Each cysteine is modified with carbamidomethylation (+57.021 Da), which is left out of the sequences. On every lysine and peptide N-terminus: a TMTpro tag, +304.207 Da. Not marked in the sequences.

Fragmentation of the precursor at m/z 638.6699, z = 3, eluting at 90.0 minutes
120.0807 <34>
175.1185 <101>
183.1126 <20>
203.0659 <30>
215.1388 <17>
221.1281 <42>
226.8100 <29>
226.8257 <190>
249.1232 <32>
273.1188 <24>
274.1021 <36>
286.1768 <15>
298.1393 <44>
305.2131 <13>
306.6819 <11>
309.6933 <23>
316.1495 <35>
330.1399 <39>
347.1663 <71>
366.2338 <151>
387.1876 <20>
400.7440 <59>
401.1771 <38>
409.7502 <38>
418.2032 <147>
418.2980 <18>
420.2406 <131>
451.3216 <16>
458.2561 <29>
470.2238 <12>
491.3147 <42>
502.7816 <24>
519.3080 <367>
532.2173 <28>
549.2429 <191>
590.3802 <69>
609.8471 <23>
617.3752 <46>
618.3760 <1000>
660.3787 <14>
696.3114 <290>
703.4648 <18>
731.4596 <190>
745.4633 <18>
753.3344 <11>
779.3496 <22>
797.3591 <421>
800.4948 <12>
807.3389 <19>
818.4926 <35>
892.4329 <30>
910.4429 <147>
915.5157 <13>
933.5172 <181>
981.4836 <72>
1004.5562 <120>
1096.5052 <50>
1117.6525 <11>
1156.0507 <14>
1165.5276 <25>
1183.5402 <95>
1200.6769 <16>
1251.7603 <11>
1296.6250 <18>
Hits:
#1 DVVISDALTFMAGDR (confidence 99%)
Elemental formula: C77[13C]7H137N19[15N]2O27S | Precursor error: -0.5 ppm | Bond coverage: 13 of 14 | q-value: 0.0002 | Precursor neutral mass: 1912.988 Da
Labelled peaks: b3 = 618.3760 | y7 = 797.3591 | b2 = 519.3080 | y6 = 696.3114 | y5 = 549.2429 | b4 = 731.4596 | b6 = 933.5172 | y8 = 910.4429 | y4 = 418.2032 | b1 = 420.2406 | b7 = 1004.5562 | y1 = 175.1185 | y11 = 1183.5402 | y9 = 981.4836 | y3 = 347.1663 | a3 = 590.3802 | y10 = 1096.5052 | internal ISD-H2O = 298.1393 | internal TF-CO = 221.1281 | a2 = 491.3147 | y3-NH3 = 330.1399 | y4-NH3 = 401.1771 | internal SDA = 274.1021 | internal ISD = 316.1495 | b5 = 818.4926 | immonium F = 120.0807 | internal TF = 249.1232 | internal SD = 203.0659 | y8-H2O = 892.4329 | y5-NH3 = 532.2173 | y11-H2O = 1165.5276 | y2-NH3 = 273.1188 | y7-H2O = 779.3496 | internal ISDA = 387.1876 | y12 = 1296.6250 | a4 = 703.4648 | internal LT = 215.1388 | b9-H2O = 1200.6769 | internal ALT = 286.1768 | whole tag = 305.2131 | b6-H2O = 915.5157

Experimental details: Proteins were digested with trypsin. The peptides were measured on Orbitrap Fusion Lumos.